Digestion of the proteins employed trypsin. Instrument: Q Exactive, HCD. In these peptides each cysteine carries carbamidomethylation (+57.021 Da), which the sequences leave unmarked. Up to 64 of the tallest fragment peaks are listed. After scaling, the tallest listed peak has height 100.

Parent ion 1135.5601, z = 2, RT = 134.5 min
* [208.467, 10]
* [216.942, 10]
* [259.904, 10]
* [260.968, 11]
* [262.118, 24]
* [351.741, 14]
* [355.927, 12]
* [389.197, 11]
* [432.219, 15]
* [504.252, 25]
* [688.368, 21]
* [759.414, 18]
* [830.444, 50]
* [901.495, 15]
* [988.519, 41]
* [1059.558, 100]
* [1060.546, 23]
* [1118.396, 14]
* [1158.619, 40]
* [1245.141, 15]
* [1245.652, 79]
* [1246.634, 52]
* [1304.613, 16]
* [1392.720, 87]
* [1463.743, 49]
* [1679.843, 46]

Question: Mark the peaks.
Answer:
262.118 b2
504.252 y4
688.368 y6
759.414 y7
830.444 y8
901.495 y9
988.519 y10
1059.558 y11
1158.619 y12
1245.652 y13
1392.720 y14
1463.743 y15
1679.843 y17

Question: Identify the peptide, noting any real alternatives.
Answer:
- NFESLSEAFSVASAAAALSQNR - 99%

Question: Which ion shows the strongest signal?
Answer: The ion observed at m/z 1059.558 is y11. It represents the last 11 residues (ASAAAALSQNR), charge 1+.

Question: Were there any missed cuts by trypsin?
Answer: No missed sites.

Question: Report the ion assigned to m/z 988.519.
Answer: m/z 988.519 is labelled y10, which refers to the last 10 residues (SAAAALSQNR), charge 1+.